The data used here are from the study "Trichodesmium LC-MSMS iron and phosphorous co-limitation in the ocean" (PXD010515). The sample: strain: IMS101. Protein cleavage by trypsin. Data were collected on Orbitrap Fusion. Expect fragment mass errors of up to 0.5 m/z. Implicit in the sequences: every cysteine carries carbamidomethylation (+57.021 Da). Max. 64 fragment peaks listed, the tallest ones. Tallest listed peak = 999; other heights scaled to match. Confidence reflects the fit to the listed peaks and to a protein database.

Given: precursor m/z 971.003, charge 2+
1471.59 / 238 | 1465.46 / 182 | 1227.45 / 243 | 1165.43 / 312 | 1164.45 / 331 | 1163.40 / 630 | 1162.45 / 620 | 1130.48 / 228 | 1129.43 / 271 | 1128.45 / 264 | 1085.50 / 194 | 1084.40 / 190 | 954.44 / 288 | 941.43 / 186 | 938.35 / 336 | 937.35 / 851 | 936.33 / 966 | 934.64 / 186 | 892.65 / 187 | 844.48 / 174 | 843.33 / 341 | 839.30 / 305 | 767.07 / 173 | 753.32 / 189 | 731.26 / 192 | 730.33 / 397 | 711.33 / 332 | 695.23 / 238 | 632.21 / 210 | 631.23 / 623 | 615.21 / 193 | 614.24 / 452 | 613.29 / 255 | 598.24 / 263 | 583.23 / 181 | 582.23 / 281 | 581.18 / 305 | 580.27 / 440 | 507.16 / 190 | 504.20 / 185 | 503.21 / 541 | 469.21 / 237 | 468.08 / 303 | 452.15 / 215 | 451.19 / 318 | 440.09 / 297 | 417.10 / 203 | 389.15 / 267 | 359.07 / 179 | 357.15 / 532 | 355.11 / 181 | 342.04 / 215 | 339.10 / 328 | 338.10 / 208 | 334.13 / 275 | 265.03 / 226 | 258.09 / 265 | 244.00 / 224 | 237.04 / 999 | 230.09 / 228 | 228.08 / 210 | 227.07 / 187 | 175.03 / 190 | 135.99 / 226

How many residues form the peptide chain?
Its length is 16 residues.

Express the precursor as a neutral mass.
Multiplying (m/z − 1.00728) by 2 gives a neutral mass of 1939.991 Da.

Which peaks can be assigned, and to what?
389.15 y3 +LEK | 503.21 y4 +N | 631.23 y5 +Q | 730.33 y6 +V | 843.33 y7 +L | 265.03 b2 +TY | 258.09 y2-18 | 613.29 y5-18 | 614.24 y5-17 | 954.44 y8-17 | 334.13 b3-18 | 839.30 b7-18 | 237.04 a2 | 135.99 immonium Y | 504.20 y4 isotope | 615.21 y5-17 isotope | 632.21 y5 isotope | 731.26 y6 isotope | 844.48 y7 isotope

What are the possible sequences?
TYSTQEFLQLVQNLEK [near certain]

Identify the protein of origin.
Transcriptional activator, TenA family (Tery_0805, Q117V2), residues 157 to 172.

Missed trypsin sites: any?
It has none.

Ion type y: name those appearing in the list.
y3, y4, y5, y6 and y7.